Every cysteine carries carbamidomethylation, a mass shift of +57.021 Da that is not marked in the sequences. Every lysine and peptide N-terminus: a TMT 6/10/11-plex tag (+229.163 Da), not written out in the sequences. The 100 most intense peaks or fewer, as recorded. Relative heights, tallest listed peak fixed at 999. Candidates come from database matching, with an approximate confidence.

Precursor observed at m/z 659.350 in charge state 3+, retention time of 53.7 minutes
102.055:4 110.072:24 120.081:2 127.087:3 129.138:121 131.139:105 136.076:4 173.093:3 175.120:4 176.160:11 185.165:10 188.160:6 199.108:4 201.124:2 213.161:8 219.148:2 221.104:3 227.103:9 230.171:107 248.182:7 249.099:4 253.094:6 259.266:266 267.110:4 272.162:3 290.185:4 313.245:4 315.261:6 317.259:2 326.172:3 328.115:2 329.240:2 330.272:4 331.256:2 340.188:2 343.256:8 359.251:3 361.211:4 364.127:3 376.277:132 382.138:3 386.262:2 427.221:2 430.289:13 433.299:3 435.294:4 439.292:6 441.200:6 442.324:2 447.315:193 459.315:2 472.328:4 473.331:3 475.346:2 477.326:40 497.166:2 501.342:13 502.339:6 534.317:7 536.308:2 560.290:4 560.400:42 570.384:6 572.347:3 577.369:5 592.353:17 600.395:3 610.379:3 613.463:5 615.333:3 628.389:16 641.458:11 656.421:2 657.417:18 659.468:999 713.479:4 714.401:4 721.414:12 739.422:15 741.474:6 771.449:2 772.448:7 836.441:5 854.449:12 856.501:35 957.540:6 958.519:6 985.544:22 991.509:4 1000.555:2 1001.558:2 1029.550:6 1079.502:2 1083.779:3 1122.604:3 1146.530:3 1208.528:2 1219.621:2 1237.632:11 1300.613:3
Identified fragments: [(376.277, "y1 +K"), (477.326, "y2 +T"), (592.353, "y3 +N(deam)"), (739.422, "y4 +F"), (854.449, "y5 +D"), (991.509, "y6 +H"), (343.256, "b1 +L"), (430.289, "b2 +S"), (628.389, "b4 +PT"), (741.474, "b5 +I"), (856.501, "b6 +D"), (985.544, "b7 +E"), (1122.604, "b8 +H"), (1237.632, "b9 +D"), (359.251, "y1-NH3"), (459.315, "y2-H2O"), (721.414, "y4-H2O"), (361.211, "y4-H2O++"), (836.441, "y5-H2O"), (610.379, "b4-H2O"), (1219.621, "b9-H2O"), (315.261, "a1"), (600.395, "a4"), (713.479, "a5"), (364.127, "internal DEH-H2O"), (382.138, "internal DEH"), (427.221, "internal PTID"), (497.166, "internal DEHD"), (102.055, "E immonium"), (110.072, "H immonium"), (120.081, "F immonium"), (230.171, "cleaved tag"), (129.138, "tag reporter"), (131.139, "tag reporter")]
Proposed peptides:
#1 LSPTIDEHDFN(deam)TK: very high
PTMs: deamidation on N11 | Formula: C82[13C]8H140N18[15N]2O29 | Explained intensity: 30% | From protein: Translation initiation factor IF-3 (infC, P55872) | Location: 91-103 | Taxon: Bacillus subtilis | Neutral mass: 1975.028 Da | Order taken from the database: P3-T4

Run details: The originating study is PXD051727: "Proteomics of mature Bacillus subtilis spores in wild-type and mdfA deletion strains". In terms of species, the sample is from Bacillus subtilis PY79. Sample conditions: strain: PY79; material: mature spores; extract: high pH reversed-phase peptide fraction; fraction: 1. The digesting enzyme was trypsin. Which instrument? Orbitrap Fusion.